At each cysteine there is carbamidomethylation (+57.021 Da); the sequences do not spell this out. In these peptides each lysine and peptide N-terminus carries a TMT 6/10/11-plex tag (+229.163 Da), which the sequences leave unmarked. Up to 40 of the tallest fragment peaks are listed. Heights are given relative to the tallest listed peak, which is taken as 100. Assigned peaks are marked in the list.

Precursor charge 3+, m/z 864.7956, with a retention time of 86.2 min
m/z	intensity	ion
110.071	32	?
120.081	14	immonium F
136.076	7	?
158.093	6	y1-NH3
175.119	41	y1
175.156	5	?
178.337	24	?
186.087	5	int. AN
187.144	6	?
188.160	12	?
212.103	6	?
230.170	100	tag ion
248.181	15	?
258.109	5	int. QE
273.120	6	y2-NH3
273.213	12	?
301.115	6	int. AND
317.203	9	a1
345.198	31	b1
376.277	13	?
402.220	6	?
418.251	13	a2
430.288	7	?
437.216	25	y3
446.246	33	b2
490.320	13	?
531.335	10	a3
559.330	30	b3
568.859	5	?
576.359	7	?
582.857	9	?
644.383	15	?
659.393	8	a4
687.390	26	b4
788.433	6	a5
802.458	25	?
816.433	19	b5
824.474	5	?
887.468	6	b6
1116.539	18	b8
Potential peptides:
1. DTLQEANDILNNLKDFDR 99%
PTMs: only the fixed ones
Calculated mass: 2591.3597 Da
Source protein: Laminin subunit gamma-1 (LAMC1, P11047)
Taxon: Homo sapiens
Order not fixed by the main ion series: N7-D8, I9-D15, F16-D17

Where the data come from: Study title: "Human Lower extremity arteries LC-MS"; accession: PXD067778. The origin of the sample is Homo sapiens. The sample: material: lower extremity artery. Digestion: trypsin. Mass spectrometer: TripleTOF 5600. Fragmentation method: HCD.